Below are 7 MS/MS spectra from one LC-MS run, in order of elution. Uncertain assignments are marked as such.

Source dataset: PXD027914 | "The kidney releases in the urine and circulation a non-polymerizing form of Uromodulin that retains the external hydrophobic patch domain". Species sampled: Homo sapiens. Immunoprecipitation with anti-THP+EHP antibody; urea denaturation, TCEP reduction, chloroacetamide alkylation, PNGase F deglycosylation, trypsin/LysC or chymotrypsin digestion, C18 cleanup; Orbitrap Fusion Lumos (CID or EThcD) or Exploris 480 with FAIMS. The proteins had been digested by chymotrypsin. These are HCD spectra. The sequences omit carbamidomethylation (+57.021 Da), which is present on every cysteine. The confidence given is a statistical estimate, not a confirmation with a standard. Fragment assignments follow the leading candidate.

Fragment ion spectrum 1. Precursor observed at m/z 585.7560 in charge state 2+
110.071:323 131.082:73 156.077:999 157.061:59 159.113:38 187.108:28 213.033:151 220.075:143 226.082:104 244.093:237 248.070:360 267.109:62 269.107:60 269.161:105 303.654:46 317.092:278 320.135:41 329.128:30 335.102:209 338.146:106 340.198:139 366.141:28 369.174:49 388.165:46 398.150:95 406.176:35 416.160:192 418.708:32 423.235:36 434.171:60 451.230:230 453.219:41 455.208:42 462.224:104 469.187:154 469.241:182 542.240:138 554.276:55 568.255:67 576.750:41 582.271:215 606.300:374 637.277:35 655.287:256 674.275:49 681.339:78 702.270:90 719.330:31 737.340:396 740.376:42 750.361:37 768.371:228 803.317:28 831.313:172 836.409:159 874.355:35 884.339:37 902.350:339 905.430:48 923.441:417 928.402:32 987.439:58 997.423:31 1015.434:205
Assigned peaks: 110.071 immonium H, 156.077 y1, 159.113 internal SV-CO, 187.108 internal SV, 220.075 a2, 248.070 b2, 267.109 internal HE, 269.107 internal MH, 269.161 y2, 303.654 y5(2+), 317.092 b3-H2O, 320.135 internal HEA-H2O, 335.102 b3, 338.146 internal HEA, 340.198 y3, 369.174 y6(2+), 398.150 internal MHE, 406.176 a4, 416.160 b7(2+), 418.708 y7(2+), 434.171 b4, 451.230 y4-H2O, 453.219 y8-H2O(2+), 455.208 internal SVMH, 462.224 y8(2+), 469.187 internal MHEA, 469.241 y4, 542.240 y9(2+), 576.750 precursor-H2O(2+), 606.300 y5, 674.275 a6, 702.270 b6, 719.330 y6-H2O, 737.340 y6, 803.317 a7, 831.313 b7, 836.409 y7, 874.355 a8, 884.339 b8-H2O, 902.350 b8, 905.430 y8-H2O, 923.441 y8, 987.439 a9, 997.423 b9-H2O, 1015.434 b9
First choice: SCSVMHEALH (prob. 99%)
Share of listed intensity explained: 79%; Backbone bonds with an ion: 9 of 9; Stretches of unproven order: none

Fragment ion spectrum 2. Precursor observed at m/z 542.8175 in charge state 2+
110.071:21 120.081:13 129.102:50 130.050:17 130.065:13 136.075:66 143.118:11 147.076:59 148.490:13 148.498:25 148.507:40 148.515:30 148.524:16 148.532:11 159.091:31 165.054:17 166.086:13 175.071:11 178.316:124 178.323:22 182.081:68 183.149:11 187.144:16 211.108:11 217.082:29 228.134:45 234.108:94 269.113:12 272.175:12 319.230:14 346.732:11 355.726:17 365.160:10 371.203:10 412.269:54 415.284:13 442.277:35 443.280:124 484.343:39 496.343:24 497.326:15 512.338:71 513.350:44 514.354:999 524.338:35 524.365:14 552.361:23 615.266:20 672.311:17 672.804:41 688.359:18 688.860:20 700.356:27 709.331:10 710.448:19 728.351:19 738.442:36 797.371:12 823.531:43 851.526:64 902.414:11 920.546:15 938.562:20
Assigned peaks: 130.050 y1-NH3, 147.076 y1, 159.091 immonium W, 217.082 y2-NH3, 234.108 y2, 524.365 a5, 552.361 b5, 710.448 a6, 738.442 b6, 823.531 a7, 851.526 b7, 920.546 b8-H2O, 938.562 b8
First choice: GRKPIWLSQ (prob. 75%)

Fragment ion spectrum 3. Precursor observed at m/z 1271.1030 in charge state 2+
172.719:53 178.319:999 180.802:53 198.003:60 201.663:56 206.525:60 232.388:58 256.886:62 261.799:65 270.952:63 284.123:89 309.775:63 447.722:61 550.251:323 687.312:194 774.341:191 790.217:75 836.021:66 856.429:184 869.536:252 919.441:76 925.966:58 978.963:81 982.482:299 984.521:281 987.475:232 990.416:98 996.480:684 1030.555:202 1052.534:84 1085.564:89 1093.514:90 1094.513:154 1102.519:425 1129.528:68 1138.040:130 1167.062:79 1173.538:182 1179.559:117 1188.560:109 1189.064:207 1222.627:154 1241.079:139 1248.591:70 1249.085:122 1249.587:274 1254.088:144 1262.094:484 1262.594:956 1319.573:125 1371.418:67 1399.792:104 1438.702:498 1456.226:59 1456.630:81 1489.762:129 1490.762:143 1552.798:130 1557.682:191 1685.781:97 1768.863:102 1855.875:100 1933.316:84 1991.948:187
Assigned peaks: 284.123 internal PN(deam)A, 550.251 y5, 687.312 b6, 774.341 y7, 919.441 b17-NH3(2+), 987.475 b18-H2O(2+), 990.416 y9, 996.480 b18(2+), 1093.514 b20-H2O(2+), 1102.519 b20(2+), 1129.528 b21-NH3(2+), 1138.040 b21(2+), 1179.559 b22-H2O(2+), 1188.560 b22(2+), 1189.064 b22(2+) iso1, 1262.094 precursor-H2O(2+), 1262.594 precursor-NH3(2+), 1438.702 b13, 1991.948 b18
First choice: TREENGAVKTHTNISESHPN(deam)ATF (prob. 90%)
Share of listed intensity explained: 46%; Backbone bonds with an ion: 8 of 22; Species: Homo sapiens; Stretches of unproven order: T1-G6, A7-N13, S15-E16, S17-H18, P19-N20

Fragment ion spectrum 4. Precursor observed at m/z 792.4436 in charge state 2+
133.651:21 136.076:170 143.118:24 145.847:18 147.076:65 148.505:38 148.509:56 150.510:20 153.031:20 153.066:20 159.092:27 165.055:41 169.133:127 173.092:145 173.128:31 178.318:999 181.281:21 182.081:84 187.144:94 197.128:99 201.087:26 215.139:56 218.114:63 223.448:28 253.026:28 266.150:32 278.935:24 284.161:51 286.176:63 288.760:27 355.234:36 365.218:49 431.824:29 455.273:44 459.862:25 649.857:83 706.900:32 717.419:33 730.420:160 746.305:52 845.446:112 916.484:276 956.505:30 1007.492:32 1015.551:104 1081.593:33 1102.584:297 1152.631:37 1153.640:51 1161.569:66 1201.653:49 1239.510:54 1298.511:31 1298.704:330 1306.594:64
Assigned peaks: 147.076 y1, 173.092 b2, 201.087 y2-NH3, 218.114 y2, 266.150 internal PVS-H2O, 284.161 internal PVS, 286.176 b3, 365.218 b4-H2O, 649.857 y13(2+), 730.420 y7, 845.446 y8, 916.484 y9, 1015.551 y10, 1102.584 y11, 1201.653 y12, 1298.704 y13
First choice: TALPVSVADGRISVAQ (prob. 99%)
Share of listed intensity explained: 41%; Backbone bonds with an ion: 10 of 15; Species: Homo sapiens; Stretches of unproven order: T1-A2, G10-V14

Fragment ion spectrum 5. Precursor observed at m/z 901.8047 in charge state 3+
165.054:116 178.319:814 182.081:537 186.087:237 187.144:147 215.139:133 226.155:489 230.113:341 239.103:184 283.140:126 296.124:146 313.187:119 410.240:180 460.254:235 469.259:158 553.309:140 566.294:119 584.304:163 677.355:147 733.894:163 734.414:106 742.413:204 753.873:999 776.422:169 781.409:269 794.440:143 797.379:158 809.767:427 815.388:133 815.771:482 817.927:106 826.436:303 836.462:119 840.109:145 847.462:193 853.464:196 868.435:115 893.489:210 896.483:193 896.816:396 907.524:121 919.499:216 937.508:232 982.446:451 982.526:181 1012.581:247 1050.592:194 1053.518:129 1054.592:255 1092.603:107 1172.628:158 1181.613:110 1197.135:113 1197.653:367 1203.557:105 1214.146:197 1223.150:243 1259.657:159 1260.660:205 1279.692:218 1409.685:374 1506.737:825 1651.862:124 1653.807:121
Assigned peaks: 186.087 b2, 215.139 y2-H2O, 283.140 b3, 313.187 internal LQA, 460.254 b10-H2O(2+), 469.259 b10(2+), 553.309 b6, 753.873 y14(2+), 836.462 b9, 840.109 y24(3+), 919.499 b10-H2O, 937.508 b10, 1050.592 b11, 1197.653 b12, 1259.657 y24(2+), 1409.685 y13, 1506.737 y14, 1653.807 y15
First choice: GQPKAAPSVTLFPPSSEELQANKATL with a sodium ion in place of a proton (+21.982 Da); the site is not settled (prob. 40%)

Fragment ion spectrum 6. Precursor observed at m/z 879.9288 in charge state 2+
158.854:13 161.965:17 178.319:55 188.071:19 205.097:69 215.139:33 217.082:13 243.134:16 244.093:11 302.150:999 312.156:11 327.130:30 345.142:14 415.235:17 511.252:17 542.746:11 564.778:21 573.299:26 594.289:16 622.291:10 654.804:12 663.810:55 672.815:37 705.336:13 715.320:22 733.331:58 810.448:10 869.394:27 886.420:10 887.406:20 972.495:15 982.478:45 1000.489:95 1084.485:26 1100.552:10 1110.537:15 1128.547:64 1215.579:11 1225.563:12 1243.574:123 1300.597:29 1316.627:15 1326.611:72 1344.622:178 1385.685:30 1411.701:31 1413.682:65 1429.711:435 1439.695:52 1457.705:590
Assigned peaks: 205.097 y1, 215.139 a2, 217.082 internal N(deam)T, 243.134 b2, 244.093 internal QN(deam), 302.150 y2, 312.156 b3-H2O, 327.130 internal QN(deam)T-H2O, 345.142 internal QN(deam)T, 415.235 y3, 511.252 internal PGLQN(deam), 564.778 b10(2+), 573.299 b5, 622.291 b11(2+), 663.810 b12-H2O(2+), 672.815 b12(2+), 705.336 a6, 715.320 b6-H2O, 733.331 b6, 869.394 b8-H2O, 887.406 b8, 972.495 a9, 982.478 b9-H2O, 1000.489 b9, 1100.552 a10, 1110.537 b10-H2O, 1128.547 b10, 1215.579 a11, 1225.563 b11-H2O, 1243.574 b11, 1316.627 a12, 1326.611 b12-H2O, 1344.622 b12, 1429.711 a13, 1439.695 b13-H2O, 1457.705 b13
First choice: ELSSRCPGLQN(deam)TIPW (prob. 99%)
Share of listed intensity explained: 90%; Backbone bonds with an ion: 10 of 14; Species: Homo sapiens; Stretches of unproven order: E1-L2, S3-R5, P7-G8

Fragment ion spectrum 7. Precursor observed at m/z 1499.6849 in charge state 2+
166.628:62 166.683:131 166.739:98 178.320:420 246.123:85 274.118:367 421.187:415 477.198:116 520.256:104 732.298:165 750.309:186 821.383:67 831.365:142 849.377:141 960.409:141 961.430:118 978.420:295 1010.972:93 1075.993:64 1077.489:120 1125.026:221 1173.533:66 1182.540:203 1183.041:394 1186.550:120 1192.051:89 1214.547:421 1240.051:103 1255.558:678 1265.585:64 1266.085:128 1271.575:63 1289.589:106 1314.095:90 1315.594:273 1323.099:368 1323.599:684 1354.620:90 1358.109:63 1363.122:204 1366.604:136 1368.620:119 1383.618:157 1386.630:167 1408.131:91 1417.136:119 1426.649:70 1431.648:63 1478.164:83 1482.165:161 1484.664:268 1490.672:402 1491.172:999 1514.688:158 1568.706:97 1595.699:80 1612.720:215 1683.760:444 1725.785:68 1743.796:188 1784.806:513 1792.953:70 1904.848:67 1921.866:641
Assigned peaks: 246.123 a2, 274.118 b2, 421.187 b3, 477.198 internal FVDD, 520.256 b4, 732.298 b6-H2O, 750.309 b6, 821.383 a7, 831.365 b7-H2O, 849.377 b7, 960.409 b8-H2O, 961.430 y16(2+), 978.420 b8, 1010.972 y17(2+), 1077.489 b9, 1125.026 y19(2+), 1173.533 y20-H2O(2+), 1182.540 y20(2+), 1183.041 b20-H2O(2+), 1186.550 a10, 1192.051 b20(2+), 1214.547 b10, 1240.051 y21(2+), 1255.558 y10, 1265.585 b21(2+), 1266.085 b21(2+) iso1, 1289.589 y22(2+), 1314.095 b22-H2O(2+), 1315.594 b11, 1323.099 b22(2+), 1323.599 b22(2+) iso1, 1354.620 y23-NH3(2+), 1358.109 b23-NH3(2+), 1363.122 y23(2+), 1366.604 b23(2+), 1368.620 b12-H2O, 1383.618 y11, 1386.630 b12, 1408.131 b24-H2O(2+), 1417.136 b24(2+), 1484.664 y12, 1490.672 precursor-H2O(2+), 1491.172 precursor-NH3(2+), 1514.688 b13, 1595.699 y13-NH3, 1612.720 y13, 1683.760 y14, 1725.785 b15-H2O, 1743.796 b15, 1784.806 y15, 1904.848 y16-NH3, 1921.866 y16
First choice: SWFVDDVEVHTAQTQPREEQFN(deam)STF (prob. 90%); or SWFVDDVEVHTAQTQPREEQ(deam)FNSTF (prob. 10%)
The doubt is over which residue is modified.
Share of listed intensity explained: 89%; Backbone bonds with an ion: 19 of 24; Stretches of unproven order: S1-W2, P16-Q20